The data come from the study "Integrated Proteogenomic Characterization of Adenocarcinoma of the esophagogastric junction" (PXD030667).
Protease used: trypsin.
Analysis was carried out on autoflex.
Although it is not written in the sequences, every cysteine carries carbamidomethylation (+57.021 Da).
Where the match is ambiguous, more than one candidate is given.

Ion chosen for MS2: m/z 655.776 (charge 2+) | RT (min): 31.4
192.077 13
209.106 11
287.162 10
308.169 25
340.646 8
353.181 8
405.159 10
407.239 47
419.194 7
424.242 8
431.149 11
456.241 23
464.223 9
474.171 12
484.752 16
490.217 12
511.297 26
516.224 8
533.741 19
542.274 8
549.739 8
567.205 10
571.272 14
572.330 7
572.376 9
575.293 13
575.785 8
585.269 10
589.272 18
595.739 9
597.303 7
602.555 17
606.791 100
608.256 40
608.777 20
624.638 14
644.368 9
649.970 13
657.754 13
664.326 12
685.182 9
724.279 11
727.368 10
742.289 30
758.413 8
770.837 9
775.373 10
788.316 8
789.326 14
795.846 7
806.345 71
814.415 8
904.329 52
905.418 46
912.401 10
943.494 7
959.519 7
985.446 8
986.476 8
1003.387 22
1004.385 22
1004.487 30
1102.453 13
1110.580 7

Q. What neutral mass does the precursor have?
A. 1309.537 Da [(m/z − 1.00728) × 2].

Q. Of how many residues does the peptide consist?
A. The peptide is 11 residues long.

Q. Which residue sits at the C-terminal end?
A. Lysine (K)

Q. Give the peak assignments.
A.
  209.106 b2
  308.169 b3
  405.159 int(PCF)
  407.239 b4
  490.217 b9-18^2+
  533.741 b10-98^2+
  571.272 y10-98^2+
  606.791 precursor-98^2+
  664.326 b6
  806.345 y7-98
  904.329 y7
  905.418 y8-98
  1003.387 y8
  1004.385 y8 isotope
  1004.487 y9-98
  1102.453 y9

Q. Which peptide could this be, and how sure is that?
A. AHVVPCFDAS(ph)K
Confidence: 99%
Other candidates: n/a